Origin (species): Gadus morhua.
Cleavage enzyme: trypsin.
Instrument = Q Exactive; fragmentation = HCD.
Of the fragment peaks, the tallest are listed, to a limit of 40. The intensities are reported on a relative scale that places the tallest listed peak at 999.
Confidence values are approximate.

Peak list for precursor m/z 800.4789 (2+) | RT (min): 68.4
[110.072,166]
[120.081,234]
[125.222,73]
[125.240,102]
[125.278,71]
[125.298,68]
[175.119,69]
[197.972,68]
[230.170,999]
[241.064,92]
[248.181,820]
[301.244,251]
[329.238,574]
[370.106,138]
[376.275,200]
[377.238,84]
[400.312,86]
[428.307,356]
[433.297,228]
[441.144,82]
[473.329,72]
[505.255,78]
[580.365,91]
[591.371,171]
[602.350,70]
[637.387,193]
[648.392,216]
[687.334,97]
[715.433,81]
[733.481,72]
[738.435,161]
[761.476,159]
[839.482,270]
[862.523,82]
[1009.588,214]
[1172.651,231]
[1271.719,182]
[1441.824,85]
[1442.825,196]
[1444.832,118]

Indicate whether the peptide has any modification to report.
Yes, namely a TMT 6/10/11-plex tag on the N-terminus and a TMT 6/10/11-plex tag on K11.

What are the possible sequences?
{"[TMT6plex]-VVYGITTGFGK[TMT6plex]": "99%"}

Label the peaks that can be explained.
- imm F, 120.081
- whole tag, 230.170
- a1, 301.244
- b1, 329.238
- y1, 376.275
- a2, 400.312
- b2, 428.307
- y2, 433.297
- y3, 580.365
- b3, 591.371
- y4, 637.387
- b4, 648.392
- a5, 733.481
- y5, 738.435
- b5, 761.476
- y6, 839.482
- b6, 862.523
- y8, 1009.588
- y9, 1172.651
- y10, 1271.719

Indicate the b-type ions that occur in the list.
b1, b2, b3, b4, b5 and b6.